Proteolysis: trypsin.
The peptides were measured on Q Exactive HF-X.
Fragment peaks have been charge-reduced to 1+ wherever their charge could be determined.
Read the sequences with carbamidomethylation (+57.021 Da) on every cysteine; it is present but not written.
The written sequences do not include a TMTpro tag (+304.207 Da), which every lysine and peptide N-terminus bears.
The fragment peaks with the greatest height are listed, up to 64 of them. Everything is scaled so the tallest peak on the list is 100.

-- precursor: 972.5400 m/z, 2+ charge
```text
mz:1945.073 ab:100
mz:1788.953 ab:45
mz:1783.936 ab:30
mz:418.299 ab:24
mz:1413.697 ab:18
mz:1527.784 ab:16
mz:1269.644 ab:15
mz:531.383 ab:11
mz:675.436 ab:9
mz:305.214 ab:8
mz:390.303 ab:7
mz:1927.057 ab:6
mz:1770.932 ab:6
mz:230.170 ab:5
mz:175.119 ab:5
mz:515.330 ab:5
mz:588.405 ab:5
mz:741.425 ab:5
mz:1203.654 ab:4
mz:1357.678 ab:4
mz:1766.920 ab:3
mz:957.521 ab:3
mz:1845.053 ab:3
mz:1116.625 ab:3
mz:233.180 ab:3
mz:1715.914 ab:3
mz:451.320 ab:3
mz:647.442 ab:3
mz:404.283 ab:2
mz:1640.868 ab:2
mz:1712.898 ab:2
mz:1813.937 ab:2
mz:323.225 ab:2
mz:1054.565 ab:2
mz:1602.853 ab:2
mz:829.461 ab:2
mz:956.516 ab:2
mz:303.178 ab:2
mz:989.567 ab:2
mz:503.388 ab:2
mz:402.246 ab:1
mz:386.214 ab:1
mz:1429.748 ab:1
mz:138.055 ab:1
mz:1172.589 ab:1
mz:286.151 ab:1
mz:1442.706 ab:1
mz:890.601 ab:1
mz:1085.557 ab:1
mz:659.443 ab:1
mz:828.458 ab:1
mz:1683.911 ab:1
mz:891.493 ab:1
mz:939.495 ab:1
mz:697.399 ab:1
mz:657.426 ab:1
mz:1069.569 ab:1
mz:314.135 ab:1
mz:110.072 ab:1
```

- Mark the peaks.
  175.119  y1+
303.178  y2+
402.246  y3+
515.330  y4+
741.425  y6+
828.458  y7+
956.516  y8+
1085.557  y9+
1172.589  y10+
1269.644  y11+
1413.697  y13+
418.299  b1+
531.383  b2+
588.405  b3+
675.436  b4+
1116.625  b8+
1203.654  b9+
1429.748  b11+
286.151  y2-NH3+
939.495  y8-NH3+
657.426  b4-H2O+
390.303  a1+
503.388  a2+
647.442  a4+
314.135  int PSE
305.214  intact tag

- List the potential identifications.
  LIGSPSEQSPELVQR - 0.99

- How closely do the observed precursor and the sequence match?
  Since the calculated m/z is 972.5397, the error works out to +0.3 ppm.

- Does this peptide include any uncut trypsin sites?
  Missed sites: 0.